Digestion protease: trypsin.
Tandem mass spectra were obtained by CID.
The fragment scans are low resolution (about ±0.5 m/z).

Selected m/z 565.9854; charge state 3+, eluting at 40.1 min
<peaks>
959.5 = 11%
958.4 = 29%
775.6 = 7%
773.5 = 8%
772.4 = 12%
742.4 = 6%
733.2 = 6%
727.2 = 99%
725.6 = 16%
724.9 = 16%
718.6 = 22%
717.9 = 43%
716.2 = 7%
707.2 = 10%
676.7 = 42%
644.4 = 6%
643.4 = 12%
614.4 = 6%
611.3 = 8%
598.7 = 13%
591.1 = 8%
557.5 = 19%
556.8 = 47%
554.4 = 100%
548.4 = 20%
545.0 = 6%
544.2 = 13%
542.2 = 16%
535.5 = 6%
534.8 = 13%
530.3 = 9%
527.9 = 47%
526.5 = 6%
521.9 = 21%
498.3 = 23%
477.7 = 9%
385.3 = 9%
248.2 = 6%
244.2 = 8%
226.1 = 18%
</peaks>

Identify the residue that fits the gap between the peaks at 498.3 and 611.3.
Observed 113.0, residue mass 113.1, matched to leucine or isoleucine (L/I).

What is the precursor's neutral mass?
(m/z − 1.00728) × 3 = 1694.934 Da.

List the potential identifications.
1) DKTGVLGATQNIIHTK: high

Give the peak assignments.
b2-H2O 226.1, b2 244.2, y2 248.2, y3 385.3, y4 498.3, y15 3+ 527.9, y10 2+ 542.2, y11 2+ 598.7, y5 611.3, b6 614.4, a7 643.4, y13 2+ 676.7, b14-H2O 2+ 716.2, b14 2+ 724.9, y6 725.6, y14 2+ 727.2, b8 742.4, b15 2+ 775.6